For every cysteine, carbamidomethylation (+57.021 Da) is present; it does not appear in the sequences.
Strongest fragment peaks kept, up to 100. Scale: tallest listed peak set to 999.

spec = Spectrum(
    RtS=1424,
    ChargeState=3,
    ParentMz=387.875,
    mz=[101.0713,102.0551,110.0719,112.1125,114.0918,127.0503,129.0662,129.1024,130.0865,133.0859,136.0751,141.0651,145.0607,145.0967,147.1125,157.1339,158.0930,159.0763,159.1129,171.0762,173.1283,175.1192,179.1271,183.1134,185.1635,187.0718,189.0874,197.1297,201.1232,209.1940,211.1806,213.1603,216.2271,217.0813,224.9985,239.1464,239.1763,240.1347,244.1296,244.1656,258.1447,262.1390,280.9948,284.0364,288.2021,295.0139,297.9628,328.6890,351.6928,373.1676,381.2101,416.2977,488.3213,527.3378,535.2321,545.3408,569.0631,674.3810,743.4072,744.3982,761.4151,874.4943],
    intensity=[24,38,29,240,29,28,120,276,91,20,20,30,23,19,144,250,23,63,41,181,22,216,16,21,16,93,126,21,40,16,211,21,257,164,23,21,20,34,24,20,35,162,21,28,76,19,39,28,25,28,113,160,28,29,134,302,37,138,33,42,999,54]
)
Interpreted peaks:
y1 +R 175.1192
y2 +L 288.2021
y3 +K 416.2977
y4 +E 545.3408
y5 +E 674.3810
y6 +S 761.4151
y6²⁺ 381.2101
y7 +I 874.4943
b2 +TD 217.0813
y1-NH3 158.0930
y5-H2O²⁺ 328.6890
y6-H2O 743.4072
a2 189.0874
internal DA-CO 159.0763
internal IS-CO 173.1283
internal IS-H2O 183.1134
internal DA 187.0718
internal IS 201.1232
internal EK-H2O 240.1347
internal EK 258.1447
imm(E) 102.0551
Interpretation: TDAISEEKLR, 99%
Mods: none; Molecular formula: C48H84N14O19; Calculated monoisotopic mass: 1160.6037 Da; Matched intensity: 50%; Protein: Small COPII coat GTPase SAR1A (Sar1a, P36536); Measured neutral mass: 1160.603 Da

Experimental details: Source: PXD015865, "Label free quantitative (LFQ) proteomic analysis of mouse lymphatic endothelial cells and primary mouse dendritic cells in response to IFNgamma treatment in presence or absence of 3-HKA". Species: Mus musculus. Enzymatic digestion was performed using trypsin. Which instrument? Q Exactive.